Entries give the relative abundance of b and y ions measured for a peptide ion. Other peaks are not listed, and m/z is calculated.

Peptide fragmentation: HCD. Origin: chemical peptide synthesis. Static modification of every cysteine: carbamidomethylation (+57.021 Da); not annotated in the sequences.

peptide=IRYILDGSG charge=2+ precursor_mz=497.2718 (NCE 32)
163.071 51 y2
220.093 7 y3
270.192 16 b2
387.729 6 b6^2
433.256 15 b3
546.340 84 b4
659.424 57 b5
774.451 95 b6
831.472 100 b7

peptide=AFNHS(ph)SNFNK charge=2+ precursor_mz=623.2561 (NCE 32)
147.113 79 y1
219.113 54 b2
261.156 100 y2
333.156 9 b3
408.224 17 y3
419.648 7 b7^2
457.182 50 y7^2
470.215 34 b4
493.182 7 b8^2
514.203 48 y8^2
522.267 8 y4
587.737 26 y9^2
609.299 41 y5
637.213 9 b5
776.297 25 y6
838.288 58 b7
913.356 17 y7
985.356 60 b8
1027.399 14 y8
1099.399 19 b9

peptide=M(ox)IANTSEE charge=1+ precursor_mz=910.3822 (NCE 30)
261.127 89 b2
277.103 10 y2
332.164 100 b3
364.135 18 y3
446.207 35 b4
465.183 11 y4
547.254 43 b5
579.226 13 y5